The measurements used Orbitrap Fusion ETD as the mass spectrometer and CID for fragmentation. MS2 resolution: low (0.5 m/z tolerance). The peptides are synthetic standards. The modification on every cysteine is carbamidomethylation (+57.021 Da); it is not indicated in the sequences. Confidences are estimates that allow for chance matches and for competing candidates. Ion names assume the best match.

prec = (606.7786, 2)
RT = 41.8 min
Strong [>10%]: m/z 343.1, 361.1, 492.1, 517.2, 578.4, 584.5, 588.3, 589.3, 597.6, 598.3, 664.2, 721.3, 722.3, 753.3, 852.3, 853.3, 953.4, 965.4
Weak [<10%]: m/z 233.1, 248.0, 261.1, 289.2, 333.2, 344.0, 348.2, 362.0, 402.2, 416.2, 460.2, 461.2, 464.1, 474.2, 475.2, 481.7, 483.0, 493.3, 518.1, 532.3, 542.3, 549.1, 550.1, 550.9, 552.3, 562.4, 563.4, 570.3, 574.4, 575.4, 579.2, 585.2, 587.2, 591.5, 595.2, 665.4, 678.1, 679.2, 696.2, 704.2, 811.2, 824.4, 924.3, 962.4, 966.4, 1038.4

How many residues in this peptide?
The peptide is 10 residues long.

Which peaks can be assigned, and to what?
y2 +NR = 289.2, y3 +L = 402.2, y4 +D = 517.2, y5 +F = 664.2, y6 +G = 721.3, y7 +M = 852.3, y8 +L = 965.4, b2 +CS = 248.0, b3 +L = 361.1, b4 +M = 492.1, b5 +G = 549.1, b6 +F = 696.2, b7 +D = 811.2, b8 +L = 924.3, b9 +N = 1038.4, y6-NH3 = 704.2, b3-H2O = 343.1, a4 = 464.1, precursor-H2O^2 = 597.6, b3 M+1 = 362.0, y4 M+1 = 518.1, y5 M+1 = 665.4, y6 M+1 = 722.3, y7 M+1 = 853.3, y8 M+1 = 966.4

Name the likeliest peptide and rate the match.
CSLMGFDLNR (confidence 99%)

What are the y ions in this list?
y2, y3, y4, y5, y6, y7 and y8.

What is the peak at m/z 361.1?
m/z 361.1, ion b3, the first 3 residues (CSL), charge 1+.

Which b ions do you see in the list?
b2, b3, b4, b5, b6, b7, b8 and b9.